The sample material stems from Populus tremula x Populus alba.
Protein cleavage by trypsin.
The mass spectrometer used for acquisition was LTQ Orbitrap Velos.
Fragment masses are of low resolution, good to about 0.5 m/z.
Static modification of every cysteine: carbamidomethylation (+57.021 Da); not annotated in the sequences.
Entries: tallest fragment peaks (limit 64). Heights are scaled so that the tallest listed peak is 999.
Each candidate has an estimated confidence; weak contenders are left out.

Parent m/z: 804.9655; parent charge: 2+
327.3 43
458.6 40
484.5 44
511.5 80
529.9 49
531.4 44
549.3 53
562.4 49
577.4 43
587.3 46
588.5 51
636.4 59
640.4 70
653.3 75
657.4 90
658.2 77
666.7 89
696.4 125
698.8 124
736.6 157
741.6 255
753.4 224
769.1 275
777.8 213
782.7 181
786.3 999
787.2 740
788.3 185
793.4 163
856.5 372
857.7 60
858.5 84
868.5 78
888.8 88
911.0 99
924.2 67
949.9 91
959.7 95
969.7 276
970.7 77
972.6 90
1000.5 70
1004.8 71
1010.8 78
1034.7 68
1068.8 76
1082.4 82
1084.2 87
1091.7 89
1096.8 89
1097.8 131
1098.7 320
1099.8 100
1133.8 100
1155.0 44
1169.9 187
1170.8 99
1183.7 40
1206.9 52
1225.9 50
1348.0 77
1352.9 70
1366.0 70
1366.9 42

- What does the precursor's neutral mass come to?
  The value is 1607.916 Da, the product of (m/z − 1.00728) and 2.

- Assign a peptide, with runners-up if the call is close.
  LVNLAEIDPLSSLPK
Confidence: firm, 99%

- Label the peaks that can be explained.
  b3 = 327.3 | b5 = 511.5 | y5 = 531.4 | b6 = 640.4 | b7-17 = 736.6 | y7 = 741.6 | y8 = 856.5 | y8 13C = 857.7 | b8 = 868.5 | y9 = 969.7 | y9 13C = 970.7 | y10 = 1098.7 | y10 13C = 1099.8 | y11 = 1169.9 | y11 13C = 1170.8 | b13-18 = 1348.0 | b13 = 1366.0 | b13 13C = 1366.9

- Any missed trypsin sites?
  No missed sites.

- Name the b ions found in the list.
  b3, b5, b6, b8 and b13.

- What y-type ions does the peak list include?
  y5, y7, y8, y9, y10 and y11.